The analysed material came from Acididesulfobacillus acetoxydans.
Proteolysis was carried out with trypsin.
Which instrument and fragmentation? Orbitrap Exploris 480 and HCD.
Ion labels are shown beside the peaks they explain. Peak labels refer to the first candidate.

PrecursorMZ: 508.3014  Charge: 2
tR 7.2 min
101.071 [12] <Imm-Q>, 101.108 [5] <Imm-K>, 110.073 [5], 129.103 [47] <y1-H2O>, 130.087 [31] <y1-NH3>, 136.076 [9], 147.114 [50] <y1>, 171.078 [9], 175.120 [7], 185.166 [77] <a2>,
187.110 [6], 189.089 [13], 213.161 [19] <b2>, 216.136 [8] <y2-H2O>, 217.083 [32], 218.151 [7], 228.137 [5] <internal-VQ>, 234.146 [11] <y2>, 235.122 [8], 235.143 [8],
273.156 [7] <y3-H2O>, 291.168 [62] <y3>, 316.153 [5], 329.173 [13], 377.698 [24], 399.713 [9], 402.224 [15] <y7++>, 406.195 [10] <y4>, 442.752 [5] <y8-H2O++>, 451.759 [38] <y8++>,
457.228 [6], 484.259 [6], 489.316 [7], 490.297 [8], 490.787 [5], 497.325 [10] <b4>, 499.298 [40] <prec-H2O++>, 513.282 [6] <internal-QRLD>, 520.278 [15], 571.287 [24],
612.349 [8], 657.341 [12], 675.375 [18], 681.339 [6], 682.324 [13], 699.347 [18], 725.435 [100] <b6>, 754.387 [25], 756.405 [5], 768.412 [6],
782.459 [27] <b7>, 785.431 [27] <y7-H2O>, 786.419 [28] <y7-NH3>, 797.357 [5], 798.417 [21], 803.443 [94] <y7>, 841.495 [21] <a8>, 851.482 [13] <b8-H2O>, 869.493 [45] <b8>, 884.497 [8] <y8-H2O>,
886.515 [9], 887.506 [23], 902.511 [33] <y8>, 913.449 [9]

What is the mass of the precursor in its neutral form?
In daltons, 1014.588, from (m/z − 1.00728) × 2.

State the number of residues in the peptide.
The peptide is 9 residues long.

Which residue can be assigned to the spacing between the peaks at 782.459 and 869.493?
It works out to 87.034, which fits serine (S) (residue mass 87.032).

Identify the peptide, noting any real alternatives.
LVQRLDGSK
Confidence: 99%

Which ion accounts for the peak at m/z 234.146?
Assignment for m/z 234.146: y2, i.e. the last 2 residues (SK), charge 1+.

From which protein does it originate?
Propeptide PepSY amd peptidase M4 (DEACI_1129, A0A8S0XAY7), residues 157 to 165.

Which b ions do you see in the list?
b2, b4, b6, b7 and b8.